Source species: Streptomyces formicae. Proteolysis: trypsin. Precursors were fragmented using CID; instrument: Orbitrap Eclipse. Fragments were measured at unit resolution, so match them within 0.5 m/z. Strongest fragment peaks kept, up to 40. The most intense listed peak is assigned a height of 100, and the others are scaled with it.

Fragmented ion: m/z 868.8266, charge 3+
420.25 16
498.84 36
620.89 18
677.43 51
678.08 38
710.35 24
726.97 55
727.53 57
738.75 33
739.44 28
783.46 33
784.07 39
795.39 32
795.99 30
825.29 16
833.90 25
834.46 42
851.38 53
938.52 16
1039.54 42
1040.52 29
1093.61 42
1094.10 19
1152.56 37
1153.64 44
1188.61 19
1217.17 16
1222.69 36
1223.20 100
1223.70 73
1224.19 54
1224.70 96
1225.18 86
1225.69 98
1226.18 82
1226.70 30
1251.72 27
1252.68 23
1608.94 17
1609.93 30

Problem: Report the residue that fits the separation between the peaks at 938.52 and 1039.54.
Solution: Taking the difference yields 101.02, in agreement with threonine (T), residue mass 101.05.

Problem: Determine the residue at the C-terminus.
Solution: It is arginine (R).

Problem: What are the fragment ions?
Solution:
y6 710.35
y8 938.52
y9 1039.54
y10 1152.56
y11 1251.72
y14 1608.94
b1 420.25
b4++ 498.84
b6++ 620.89
b7++ 677.43
b8++ 726.97
b9++ 783.46
b10++ 834.46
b6-H2O 1222.69
b6-NH3 1223.70
b5 or y17++ 1093.61
y9 13C 1040.52
y11 13C 1252.68

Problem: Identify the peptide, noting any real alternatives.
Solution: (tmtpro)-DSGK(tmtpro)PFLVLTNNSIYTAR, high, 99%